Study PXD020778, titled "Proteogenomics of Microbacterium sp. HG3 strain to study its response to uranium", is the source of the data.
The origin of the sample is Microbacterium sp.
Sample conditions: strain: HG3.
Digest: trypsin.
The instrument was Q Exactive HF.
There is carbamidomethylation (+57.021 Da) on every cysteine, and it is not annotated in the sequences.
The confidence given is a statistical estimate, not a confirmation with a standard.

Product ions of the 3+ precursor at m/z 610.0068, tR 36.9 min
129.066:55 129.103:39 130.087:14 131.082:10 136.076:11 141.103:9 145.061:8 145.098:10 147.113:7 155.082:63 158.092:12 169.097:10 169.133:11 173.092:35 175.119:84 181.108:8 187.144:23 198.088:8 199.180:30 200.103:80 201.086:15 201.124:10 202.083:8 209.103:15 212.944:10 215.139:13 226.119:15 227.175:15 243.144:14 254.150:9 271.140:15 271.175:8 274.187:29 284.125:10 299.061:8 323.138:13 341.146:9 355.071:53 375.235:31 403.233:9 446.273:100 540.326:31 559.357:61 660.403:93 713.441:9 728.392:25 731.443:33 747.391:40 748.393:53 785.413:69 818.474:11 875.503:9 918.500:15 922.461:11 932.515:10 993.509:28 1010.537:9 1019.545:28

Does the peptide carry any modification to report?
Modifications to report: none.

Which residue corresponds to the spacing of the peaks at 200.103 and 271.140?
The residue mass of alanine (A) is 71.037, which matches the gap of 71.037.

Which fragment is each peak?
129.066 -> b2, 141.103 -> int. PA-CO, 145.061 -> int. SG, 145.098 -> int. AT-CO, 155.082 -> int. AT-H2O, 158.092 -> y1-NH3, 169.097 -> int. PA, 173.092 -> int. AT, 175.119 -> y1, 187.144 -> int. TI-CO, 200.103 -> b3, 201.124 -> int. SL, 202.083 -> int. SGG, 215.139 -> int. TI, 243.144 -> a4, 271.140 -> b4, 271.175 -> y2-NH3, 375.235 -> y3, 446.273 -> y4, 540.326 -> b6, 559.357 -> y5, 660.403 -> y6, 731.443 -> y7, 818.474 -> y8, 875.503 -> y9, 932.515 -> y10, 993.509 -> b12-NH3, 1010.537 -> b12, 1019.545 -> y11

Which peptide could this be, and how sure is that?
AGAALRPATSGGSATIASLR 0.85; AGAAIRPATSGGSATIASLR 0.15

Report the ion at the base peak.
The peak at m/z 446.273 is y4: the last 4 residues (ASLR), charge 1+.

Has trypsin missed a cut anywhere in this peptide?
Zero.

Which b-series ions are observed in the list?
b2, b3, b4, b6 and b12.

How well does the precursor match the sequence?
Compared with the calculated m/z (610.0060), the error amounts to +1.3 ppm.